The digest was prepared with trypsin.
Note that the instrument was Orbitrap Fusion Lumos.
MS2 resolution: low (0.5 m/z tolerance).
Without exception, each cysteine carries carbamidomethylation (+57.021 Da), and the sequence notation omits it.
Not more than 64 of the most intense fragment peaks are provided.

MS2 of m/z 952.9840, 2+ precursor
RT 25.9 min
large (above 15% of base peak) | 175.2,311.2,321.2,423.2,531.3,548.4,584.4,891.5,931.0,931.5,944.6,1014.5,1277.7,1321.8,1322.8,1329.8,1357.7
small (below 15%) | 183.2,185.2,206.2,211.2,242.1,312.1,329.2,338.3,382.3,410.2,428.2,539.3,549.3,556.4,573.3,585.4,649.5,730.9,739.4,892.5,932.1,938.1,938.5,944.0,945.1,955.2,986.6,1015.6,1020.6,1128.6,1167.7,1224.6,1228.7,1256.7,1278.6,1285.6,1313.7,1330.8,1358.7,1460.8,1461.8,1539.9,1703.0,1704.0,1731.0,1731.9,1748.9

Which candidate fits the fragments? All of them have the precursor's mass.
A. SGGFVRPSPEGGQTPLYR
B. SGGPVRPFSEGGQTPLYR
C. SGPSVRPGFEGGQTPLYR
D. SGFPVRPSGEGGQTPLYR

SGPSVRPGFEGGQTPLYR, listed as C.

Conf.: high
Peak annotations: {"y1": 175.2, "y2": 338.3, "y4": 548.4, "y5": 649.5, "y8": 891.5, "y9": 1020.6, "y10": 1167.7, "y11": 1224.6, "y12": 1321.8, "y13++": 739.4, "b3": 242.1, "b4": 329.2, "b5": 428.2, "b6": 584.4, "b10": 1014.5, "b12": 1128.6, "b13": 1256.7, "b14": 1357.7, "b17": 1731.0, "y2-NH3": 321.2, "y4-NH3": 531.3, "y13-NH3": 1460.8, "b4-H2O": 311.2, "b5-H2O": 410.2, "a6": 556.4, "a10": 986.6, "a16": 1539.9, "parent-H2O++": 944.0, "y4 isotope": 549.3, "b6 isotope": 585.4, "y8 isotope": 892.5, "b10 isotope": 1015.6, "y12 isotope": 1322.8, "b14 isotope": 1358.7, "y13-NH3 isotope": 1461.8, "b17 isotope": 1731.9}